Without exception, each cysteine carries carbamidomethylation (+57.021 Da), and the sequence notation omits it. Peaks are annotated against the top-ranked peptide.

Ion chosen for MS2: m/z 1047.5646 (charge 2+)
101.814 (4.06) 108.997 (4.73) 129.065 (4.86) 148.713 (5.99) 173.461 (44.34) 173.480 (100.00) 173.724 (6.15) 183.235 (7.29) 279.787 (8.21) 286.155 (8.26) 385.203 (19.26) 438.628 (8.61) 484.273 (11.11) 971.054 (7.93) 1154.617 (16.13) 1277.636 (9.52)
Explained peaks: 385.203: b3, 484.273: b4, 1154.617: b10
Interpretation: [Carbamyl]-IDIVDELVTLSGQHSVIGR, probability 0.35

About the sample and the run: The biological source of the sample is Labeo rohita. Recorded for this sample: material: intestine tissue; treatment: vehicle (PBS injection); time: 48 hours post infection. Protease for the digest: trypsin. Recorded with HCD fragmentation (instrument: Orbitrap Fusion).